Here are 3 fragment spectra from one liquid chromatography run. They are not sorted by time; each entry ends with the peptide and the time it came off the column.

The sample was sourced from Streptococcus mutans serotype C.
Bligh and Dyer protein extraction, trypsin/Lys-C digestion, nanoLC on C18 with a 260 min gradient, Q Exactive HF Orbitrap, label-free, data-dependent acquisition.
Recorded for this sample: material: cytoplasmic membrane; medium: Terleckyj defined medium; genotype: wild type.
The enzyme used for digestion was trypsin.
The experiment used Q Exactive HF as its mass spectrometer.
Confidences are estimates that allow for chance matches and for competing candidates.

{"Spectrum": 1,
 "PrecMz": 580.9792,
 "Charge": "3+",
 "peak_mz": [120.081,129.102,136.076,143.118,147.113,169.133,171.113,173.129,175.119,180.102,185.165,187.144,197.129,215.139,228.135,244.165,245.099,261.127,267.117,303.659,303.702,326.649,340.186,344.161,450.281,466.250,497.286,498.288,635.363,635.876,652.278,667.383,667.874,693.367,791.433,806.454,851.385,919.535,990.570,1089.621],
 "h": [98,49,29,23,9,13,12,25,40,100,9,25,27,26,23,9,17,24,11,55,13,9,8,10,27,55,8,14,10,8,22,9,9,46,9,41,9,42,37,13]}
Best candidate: IM(ox)FPM(ox)VALLNEFRK, probability 99%
Peaks accounted for: imm F at 120.081; y1-18 at 129.102; y1 at 147.113; b2-64 at 197.129; b2 at 261.127; int(PM(ox)V) at 344.161; y3 at 450.281; b5 at 652.278; y5 at 693.367; y6 at 806.454; y7 at 919.535; y8 at 990.570
Eluted at 94.3 min

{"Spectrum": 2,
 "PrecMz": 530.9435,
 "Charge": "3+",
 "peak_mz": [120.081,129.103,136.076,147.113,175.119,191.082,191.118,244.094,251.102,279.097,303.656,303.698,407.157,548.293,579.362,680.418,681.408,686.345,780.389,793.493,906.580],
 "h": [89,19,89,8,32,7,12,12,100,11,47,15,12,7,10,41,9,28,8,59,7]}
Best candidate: DYYDQILTYLKR, probability 99%
Peaks accounted for: imm Y at 136.076; y1 at 175.119; int(DQ) at 244.094; a2 at 251.102; b2 at 279.097; int(YDQ) at 407.157; y4 at 579.362; y6 at 793.493; y7 at 906.580
Eluted at 103.8 min

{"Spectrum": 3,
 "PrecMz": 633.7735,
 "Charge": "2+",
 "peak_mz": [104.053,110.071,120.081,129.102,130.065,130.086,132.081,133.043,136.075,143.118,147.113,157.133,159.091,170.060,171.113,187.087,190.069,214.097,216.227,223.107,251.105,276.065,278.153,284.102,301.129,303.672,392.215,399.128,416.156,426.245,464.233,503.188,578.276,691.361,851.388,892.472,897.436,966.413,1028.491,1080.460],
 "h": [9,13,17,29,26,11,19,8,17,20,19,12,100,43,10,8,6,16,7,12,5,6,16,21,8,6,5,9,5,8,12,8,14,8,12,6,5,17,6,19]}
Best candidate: WNDC(cam)LNWMK, probability 99%
Peaks accounted for: imm M at 104.053; y1-18 at 129.102; y1-17 at 130.086; imm C(cam) at 133.043; y1 at 147.113; imm W at 159.091; int(DC(cam)) at 276.065; y2 at 278.153; b2-17 at 284.102; b2 at 301.129; b3-17 at 399.128; b3 at 416.156; y3 at 464.233; int(NDC(cam)L) at 503.188; y4 at 578.276; y5 at 691.361; y6 at 851.388; y7 at 966.413; y8 at 1080.460
Eluted at 74.3 min